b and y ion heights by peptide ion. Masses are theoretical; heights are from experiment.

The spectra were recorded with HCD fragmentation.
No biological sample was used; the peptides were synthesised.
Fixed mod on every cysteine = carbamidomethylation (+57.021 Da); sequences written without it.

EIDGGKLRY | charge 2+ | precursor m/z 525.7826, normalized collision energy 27
182.081;40 <y1>,
243.134;110 <b2>,
318.695;20 <y5++>,
338.182;70 <y2>,
347.206;290 <y6++>,
358.161;30 <b3>,
404.719;490 <y7++>,
435.246;250 <b8++>,
451.266;140 <y3>,
461.261;200 <y8++>,
579.361;50 <y4>,
636.383;100 <y5>,
693.404;380 <y6>,
808.431;1000 <y7>,
869.484;20 <b8>,
921.515;10 <y8>

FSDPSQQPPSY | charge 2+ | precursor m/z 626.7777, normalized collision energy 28
182.081;110 <y1>,
235.108;20 <b2>,
269.113;40 <y2>,
350.135;50 <b3>,
366.166;190 <y3>,
447.187;20 <b4>,
463.219;1000 <y4>,
534.219;20 <b5>,
591.277;30 <y5>,
662.278;70 <b6>,
790.337;390 <b7>,
887.389;40 <b8>,
903.421;40 <y8>,
1071.474;20 <b10>

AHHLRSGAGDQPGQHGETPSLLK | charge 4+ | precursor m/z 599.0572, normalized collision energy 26
147.113;71 <y1>,
209.103;471 <b2>,
260.197;71 <y2>,
346.162;71 <b3>,
415.723;43 <b8++>,
491.272;100 <y9++>,
501.747;86 <b10++>,
517.250;43 <b15+++>,
579.272;129 <b17+++>,
632.338;100 <y12++>,
642.813;71 <b13++>,
645.661;43 <y19+++>,
674.316;71 <b20+++>,
683.355;129 <y20+++>,
696.367;43 <y13++>,
706.843;114 <b14++>,
729.042;1000 <y21+++>,
775.372;29 <b15++>,
844.477;100 <y8>,
981.536;57 <y9>,
1002.486;57 <b10>,
1010.970;71 <b20++>,
1067.512;43 <b21++>

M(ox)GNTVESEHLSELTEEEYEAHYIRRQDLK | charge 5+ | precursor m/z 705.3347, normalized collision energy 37
147.113;189 <y1>,
205.064;396 <b2>,
260.197;264 <y2>,
319.107;245 <b3>,
420.155;151 <b4>,
501.203;170 <b9++>,
503.282;19 <y4>,
519.223;57 <b5>,
531.283;76 <y12+++>,
546.320;57 <y8++>,
557.745;38 <b10++>,
601.261;19 <b11++>,
614.849;170 <y9++>,
648.266;151 <b6>,
650.368;679 <y10++>,
659.383;76 <y5>,
665.783;113 <b12++>,
714.889;566 <y11++>,
722.325;113 <b13++>,
796.421;1000 <y12++>,
860.942;566 <y13++>,
925.463;585 <y14++>,
989.984;321 <y15++>,
1040.508;189 <y16++>,
1097.050;38 <y17++>,
1114.483;38 <b10>,
1205.088;76 <y19++>,
1261.630;76 <y20++>

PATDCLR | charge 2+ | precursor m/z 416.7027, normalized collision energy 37
169.097;310 <b2>,
175.119;530 <y1>,
270.145;20 <b3>,
288.203;70 <y2>,
385.172;10 <b4>,
448.234;760 <y3>,
563.261;200 <y4>,
664.308;670 <y5>,
735.345;1000 <y6>

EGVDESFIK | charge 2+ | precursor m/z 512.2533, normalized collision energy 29
147.113;370 <y1>,
187.071;140 <b2>,
260.197;180 <y2>,
286.140;20 <b3>,
369.687;20 <y6++>,
407.265;100 <y3>,
419.221;60 <y7++>,
494.297;420 <y4>,
623.340;380 <y5>,
738.367;1000 <y6>,
837.435;110 <y7>,
894.457;110 <y8>

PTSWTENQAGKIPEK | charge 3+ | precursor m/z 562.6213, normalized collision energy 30
147.113;275 <y1>,
199.108;297 <b2>,
276.155;66 <y2>,
286.140;77 <b3>,
336.208;22 <y6++>,
371.727;66 <y7++>,
373.208;1000 <y3>,
472.219;33 <b4>,
486.292;132 <y4>,
492.777;66 <y9++>,
557.299;110 <y10++>,
573.267;77 <b5>,
607.822;165 <y11++>,
657.328;55 <b12++>,
671.409;297 <y6>,
700.862;110 <y12++>,
702.309;132 <b6>,
742.446;297 <y7>,
744.378;396 <y13++>,
770.376;22 <b14++>,
794.902;242 <y14++>,
816.352;55 <b7>,
870.504;44 <y8>,
944.411;11 <b8>,
984.547;66 <y9>,
1113.590;22 <y10>,
1214.638;66 <y11>